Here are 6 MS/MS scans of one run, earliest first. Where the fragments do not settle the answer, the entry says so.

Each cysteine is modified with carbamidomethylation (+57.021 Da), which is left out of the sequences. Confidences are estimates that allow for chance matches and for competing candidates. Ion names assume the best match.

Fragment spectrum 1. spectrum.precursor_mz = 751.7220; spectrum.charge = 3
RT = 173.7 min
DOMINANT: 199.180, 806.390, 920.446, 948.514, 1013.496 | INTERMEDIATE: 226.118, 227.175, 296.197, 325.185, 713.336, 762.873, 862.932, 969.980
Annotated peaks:
ion	m/z
y13++	713.34
y14++ +V	762.87
y15++ +S	806.39
y16++ +L	862.93
y17++ +D	920.45
y18++ +V	969.98
y19++ +S	1013.50
b2+ +LI	227.18
b3-H2O+	296.20
a2+	199.18
Rank 1: LISVDLSVGGRLPAYCTSMGR via the M+1 peak (probable, 90%)
Matched intensity: 84% | Bond coverage: 7 of 20

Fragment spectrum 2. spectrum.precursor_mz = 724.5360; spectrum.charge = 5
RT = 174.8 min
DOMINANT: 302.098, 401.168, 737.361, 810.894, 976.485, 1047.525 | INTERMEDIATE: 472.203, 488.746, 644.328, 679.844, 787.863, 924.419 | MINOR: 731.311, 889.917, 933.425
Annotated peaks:
ion	m/z
y11++	644.33
y12++ +A	679.84
y13++ +D	737.36
y14++ +F	810.89
b15++	731.31
b16++ +L	787.86
b18++ +FG	889.92
b19++ +S	933.43
b19-H2O++	924.42
internal ADVD	401.17
Rank 1: AAEQAAHTADSGHVDLFGSMFDAADVDVYANHRK via the M+2 peak (possible, 40%); or AAEQAAHTADSGHVDLFGSMFGEADVDVYANHRK via the M+2 peak (unlikely, 20%); or another sequence or form (possible, 40%)
More than one sequence is compatible with the scan.

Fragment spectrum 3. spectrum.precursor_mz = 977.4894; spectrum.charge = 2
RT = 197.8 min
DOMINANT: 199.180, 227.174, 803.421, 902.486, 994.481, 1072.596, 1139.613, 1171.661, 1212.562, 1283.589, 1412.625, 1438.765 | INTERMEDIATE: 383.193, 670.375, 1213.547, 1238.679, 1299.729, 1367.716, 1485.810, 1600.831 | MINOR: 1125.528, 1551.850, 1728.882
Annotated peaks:
ion	m/z
y8+	994.48
y9+ +M	1125.53
y10+ +S	1212.56
y11+ +A	1283.59
y12+ +E	1412.63
b2+ +IL	227.17
b6+	670.38
a2+	199.18
Rank 1: ILADKEASMPAFMEMIR via the M+1 peak (probable, 90%)
Matched intensity: 42% | Bond coverage: 6 of 16 | Species: Pseudomonas putida

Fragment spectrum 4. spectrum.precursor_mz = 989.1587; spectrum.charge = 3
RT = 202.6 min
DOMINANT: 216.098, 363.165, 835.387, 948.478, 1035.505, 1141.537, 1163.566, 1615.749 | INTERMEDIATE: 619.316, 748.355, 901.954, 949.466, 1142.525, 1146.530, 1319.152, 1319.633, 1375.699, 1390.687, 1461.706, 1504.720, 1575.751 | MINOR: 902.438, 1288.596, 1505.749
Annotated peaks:
ion	m/z
y6+	619.32
y7+ +E	748.36
y8+ +S	835.39
y9+ +I	948.48
y10+ +S	1035.51
y11+ +Q	1163.57
y13+ +NL	1390.69
y14+ +A	1461.71
y21++	1141.54
y25++	1319.15
y26++ +L	1375.70
b2+ +SQ	216.10
b14+	1504.72
b15+ +A	1575.75
b17++ +NL	901.95
y11-NH3+	1146.53
Rank 1: SQLGAVQN[Deamidated]RFDSTVANLQSISENSTAAR (likely, 65%); or SQLGAVQ[Deamidated]NRFDSTVANLQSISENSTAAR (unlikely, 15%); or another sequence or form (unlikely, 20%)
The peaks do not settle the modification site.

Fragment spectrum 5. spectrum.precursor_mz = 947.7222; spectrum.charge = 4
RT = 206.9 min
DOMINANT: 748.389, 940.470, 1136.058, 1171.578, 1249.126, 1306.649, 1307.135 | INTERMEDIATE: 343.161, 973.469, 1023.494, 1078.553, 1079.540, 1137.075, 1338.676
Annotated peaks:
ion	m/z
y12+	1338.68
y17++	940.47
y19++ +YL	1078.55
y20++ +D	1136.06
y21++ +A	1171.58
b6+	748.39
Rank 1: YVDKIEPAEGETLADYLPEAMLPLKCDELAAHGK via the M+1 peak (possible, 60%); or another sequence or form (possible, 40%)

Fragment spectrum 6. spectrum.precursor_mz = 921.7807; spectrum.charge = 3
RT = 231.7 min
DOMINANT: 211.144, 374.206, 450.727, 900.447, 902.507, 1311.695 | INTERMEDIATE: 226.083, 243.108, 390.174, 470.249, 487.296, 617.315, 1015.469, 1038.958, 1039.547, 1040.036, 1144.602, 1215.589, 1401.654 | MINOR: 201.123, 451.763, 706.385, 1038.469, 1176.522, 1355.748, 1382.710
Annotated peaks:
ion	m/z
y4+	470.25
y5+ +F	617.32
y7+ +PW	900.45
y7++	450.73
y8+ +D	1015.47
y10+ +SL	1215.59
y12+ +GE	1401.65
y18++	1038.47
b2+ +TV	201.12
internal PL	211.14
internal PLY	374.21
Rank 1: TVPLYLYGYGAYGESLDPWFSHAR via the M+1 peak (probable, 90%)
Matched intensity: 56% | Bond coverage: 8 of 23 | Species: Pseudomonas putida

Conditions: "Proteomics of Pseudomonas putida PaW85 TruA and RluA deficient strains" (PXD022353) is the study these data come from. In terms of species, the sample is from Pseudomonas putida KT2440. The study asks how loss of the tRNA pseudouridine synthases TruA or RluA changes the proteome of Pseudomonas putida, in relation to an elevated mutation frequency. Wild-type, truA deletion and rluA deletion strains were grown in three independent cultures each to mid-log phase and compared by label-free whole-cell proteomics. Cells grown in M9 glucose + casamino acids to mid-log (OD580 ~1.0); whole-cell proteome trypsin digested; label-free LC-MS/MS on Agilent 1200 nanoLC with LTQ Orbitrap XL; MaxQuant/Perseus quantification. Conditions of this sample: strain: PaW85 (KT2440 isogenic); material: whole cells; genotype: rluA deletion; medium: M9 glucose + casamino acids; time: mid-log phase. Enzyme used for proteolysis: trypsin. The spectra were recorded on LTQ Orbitrap XL.